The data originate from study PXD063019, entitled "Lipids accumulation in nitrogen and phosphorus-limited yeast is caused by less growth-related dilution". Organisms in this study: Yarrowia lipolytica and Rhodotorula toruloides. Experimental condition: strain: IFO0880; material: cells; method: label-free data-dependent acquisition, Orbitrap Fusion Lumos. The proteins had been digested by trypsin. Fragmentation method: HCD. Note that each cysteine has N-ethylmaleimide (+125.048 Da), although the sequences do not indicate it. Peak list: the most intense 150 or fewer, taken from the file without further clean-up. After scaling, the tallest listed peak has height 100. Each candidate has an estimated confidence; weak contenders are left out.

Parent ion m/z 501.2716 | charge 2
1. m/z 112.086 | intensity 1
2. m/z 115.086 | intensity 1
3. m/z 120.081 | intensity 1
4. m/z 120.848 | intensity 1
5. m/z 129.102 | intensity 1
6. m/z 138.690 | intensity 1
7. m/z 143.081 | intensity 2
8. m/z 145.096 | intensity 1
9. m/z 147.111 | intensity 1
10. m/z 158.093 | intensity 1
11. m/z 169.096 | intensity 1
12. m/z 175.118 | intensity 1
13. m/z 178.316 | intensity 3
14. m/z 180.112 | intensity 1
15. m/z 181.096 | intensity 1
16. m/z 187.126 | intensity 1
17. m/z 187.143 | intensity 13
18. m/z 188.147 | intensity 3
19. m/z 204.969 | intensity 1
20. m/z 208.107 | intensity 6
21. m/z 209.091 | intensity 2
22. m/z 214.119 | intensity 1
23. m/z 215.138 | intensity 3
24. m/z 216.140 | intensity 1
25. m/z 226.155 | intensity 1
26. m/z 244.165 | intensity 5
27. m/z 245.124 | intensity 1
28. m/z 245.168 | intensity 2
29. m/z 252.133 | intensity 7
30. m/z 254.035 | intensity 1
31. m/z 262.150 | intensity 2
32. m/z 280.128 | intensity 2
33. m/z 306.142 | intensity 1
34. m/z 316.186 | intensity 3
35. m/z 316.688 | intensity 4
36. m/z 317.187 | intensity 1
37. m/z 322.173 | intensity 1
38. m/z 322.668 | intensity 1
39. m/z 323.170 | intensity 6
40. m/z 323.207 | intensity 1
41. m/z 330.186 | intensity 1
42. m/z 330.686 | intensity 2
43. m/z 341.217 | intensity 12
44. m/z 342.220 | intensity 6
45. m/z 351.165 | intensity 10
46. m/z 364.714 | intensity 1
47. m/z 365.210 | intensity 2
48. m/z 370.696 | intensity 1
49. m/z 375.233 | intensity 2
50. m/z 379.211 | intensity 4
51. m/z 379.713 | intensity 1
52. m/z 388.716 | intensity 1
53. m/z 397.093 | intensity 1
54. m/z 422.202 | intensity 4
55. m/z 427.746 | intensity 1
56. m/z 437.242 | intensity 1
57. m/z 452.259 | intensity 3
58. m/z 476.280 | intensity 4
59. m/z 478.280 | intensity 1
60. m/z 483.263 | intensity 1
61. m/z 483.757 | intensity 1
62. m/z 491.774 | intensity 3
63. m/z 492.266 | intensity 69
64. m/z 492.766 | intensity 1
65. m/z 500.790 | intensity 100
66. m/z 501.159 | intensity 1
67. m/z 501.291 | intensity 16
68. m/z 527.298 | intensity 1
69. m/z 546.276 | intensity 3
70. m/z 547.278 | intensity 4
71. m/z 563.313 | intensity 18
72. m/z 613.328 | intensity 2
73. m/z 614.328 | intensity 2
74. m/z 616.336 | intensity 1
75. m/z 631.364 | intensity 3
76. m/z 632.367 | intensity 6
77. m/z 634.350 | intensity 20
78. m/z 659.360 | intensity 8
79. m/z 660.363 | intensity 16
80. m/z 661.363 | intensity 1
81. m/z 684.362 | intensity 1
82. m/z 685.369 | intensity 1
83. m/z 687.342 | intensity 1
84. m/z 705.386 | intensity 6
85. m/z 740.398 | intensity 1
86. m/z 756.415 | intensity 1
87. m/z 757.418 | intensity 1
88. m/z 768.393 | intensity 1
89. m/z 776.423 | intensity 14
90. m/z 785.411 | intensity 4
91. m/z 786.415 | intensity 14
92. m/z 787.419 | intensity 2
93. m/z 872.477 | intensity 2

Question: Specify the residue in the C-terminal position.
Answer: It is arginine (R).

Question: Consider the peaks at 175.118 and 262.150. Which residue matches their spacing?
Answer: Gap of 87.032 observed, consistent with residue mass 87.032 for serine (S).

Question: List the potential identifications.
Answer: QPAAASTLSR
Estimated probability: 99%

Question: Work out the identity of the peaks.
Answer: y(1) (175.118), y(2) (262.150), y(3) (375.233), y(4) (476.280), y(5) (563.313), y(6) (634.350), y(7) (705.386), y(8) (776.423), y(8)²⁺ (388.716), y(9)²⁺ (437.242), b(8) (740.398), y(1)-NH3 (158.093), y(2)-NH3 (245.124), y(6)-H2O (616.336), b(2)-H2O (208.107), b(2)-NH3 (209.091), b(3)-NH3 (280.128), b(4)-NH3 (351.165), b(5)-NH3 (422.202), precursor-H2O²⁺ (492.266), int(AA-CO) (115.086), int(AA) (143.081), int(PA) (169.096), int(TL-CO) (187.143), int(AAA) (214.119), int(TL) (215.138), imm. R-NH3 (112.086), int(TL-CO) isotope (188.147), int(TL) isotope (216.140), precursor-H2O²⁺ isotope (492.766)

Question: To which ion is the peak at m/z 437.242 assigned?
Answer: Assignment for m/z 437.242: y(9)²⁺, i.e. the last 9 residues (PAAASTLSR), charge 2+.

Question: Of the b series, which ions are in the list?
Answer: b8.

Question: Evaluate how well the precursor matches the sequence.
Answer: Computed m/z 501.2724, giving -1.5 ppm error.

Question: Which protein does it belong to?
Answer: Ribosome biogenesis protein Noc4 (FGENESH: predicted gene_2.231, A0A0K3CDE7, Rhodotorula toruloides), residues 20 to 29.